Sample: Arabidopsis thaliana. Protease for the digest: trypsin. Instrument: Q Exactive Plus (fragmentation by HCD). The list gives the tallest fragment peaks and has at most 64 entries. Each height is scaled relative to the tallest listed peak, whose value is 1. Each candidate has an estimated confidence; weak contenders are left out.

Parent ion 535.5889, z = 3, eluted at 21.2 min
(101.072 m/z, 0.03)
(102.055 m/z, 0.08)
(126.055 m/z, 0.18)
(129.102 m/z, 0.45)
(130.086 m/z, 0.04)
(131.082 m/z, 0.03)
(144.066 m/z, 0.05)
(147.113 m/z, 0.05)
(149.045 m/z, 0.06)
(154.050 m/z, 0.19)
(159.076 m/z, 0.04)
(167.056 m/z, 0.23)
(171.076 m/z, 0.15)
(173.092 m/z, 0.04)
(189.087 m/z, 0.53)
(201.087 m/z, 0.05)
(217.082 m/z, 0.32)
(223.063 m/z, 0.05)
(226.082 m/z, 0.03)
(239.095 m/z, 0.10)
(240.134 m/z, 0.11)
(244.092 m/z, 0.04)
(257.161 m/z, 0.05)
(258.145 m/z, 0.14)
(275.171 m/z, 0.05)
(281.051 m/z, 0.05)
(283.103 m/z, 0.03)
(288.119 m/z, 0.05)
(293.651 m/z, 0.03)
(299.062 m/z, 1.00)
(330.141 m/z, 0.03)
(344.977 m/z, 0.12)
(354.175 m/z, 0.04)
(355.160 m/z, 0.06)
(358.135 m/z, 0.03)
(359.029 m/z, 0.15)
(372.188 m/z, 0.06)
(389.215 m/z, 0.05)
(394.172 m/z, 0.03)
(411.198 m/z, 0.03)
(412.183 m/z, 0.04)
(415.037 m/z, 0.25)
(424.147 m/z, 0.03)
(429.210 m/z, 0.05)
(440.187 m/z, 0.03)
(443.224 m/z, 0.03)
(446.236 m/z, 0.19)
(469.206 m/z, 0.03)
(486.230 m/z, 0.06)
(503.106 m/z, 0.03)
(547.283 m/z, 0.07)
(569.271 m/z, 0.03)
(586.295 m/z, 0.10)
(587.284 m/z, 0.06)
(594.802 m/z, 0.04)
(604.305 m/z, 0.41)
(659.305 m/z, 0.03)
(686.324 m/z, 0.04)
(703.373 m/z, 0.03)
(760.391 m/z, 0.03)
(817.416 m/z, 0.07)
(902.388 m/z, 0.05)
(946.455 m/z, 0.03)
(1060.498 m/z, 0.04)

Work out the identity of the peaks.
a2+ 189.087
y1-H2O+ 129.102
y6+ 604.305
b2+ 217.082
y4+ 446.236
y2-NH3+ 258.145
y6-H2O+ 586.295
imm E 102.055
y5+ 547.283
y9+ 817.416
y6-NH3+ 587.284
y3-NH3+ 372.188
y2-H2O+ 257.161
y4-NH3+ 429.210
y2+ 275.171
b3+ 288.119
y1+ 147.113
b9+ 902.388
y3+ 389.215
y1-NH3+ 130.086
internal EGG 244.092
y14-NH3++ 686.324
y11+ 1060.498
y12++ 594.802
y7+ 703.373
internal GTGN 330.141
y8+ 760.391
internal EGG-H2O 226.082
internal AEKN 443.224
b6+ 659.305
y6-H2O++ 293.651
y10+ 946.455
internal NEGG 358.135
imm Q 101.072

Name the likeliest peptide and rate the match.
{"SEAEKNEGGVGTGNQK": "almost certain, 99%"}

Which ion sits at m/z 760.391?
m/z 760.391 is labelled y8+, which refers to the last 8 residues (GVGTGNQK), charge 1+.

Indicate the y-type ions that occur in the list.
y1, y2, y3, y4, y5, y6, y7, y8, y9, y10, y11 and y12.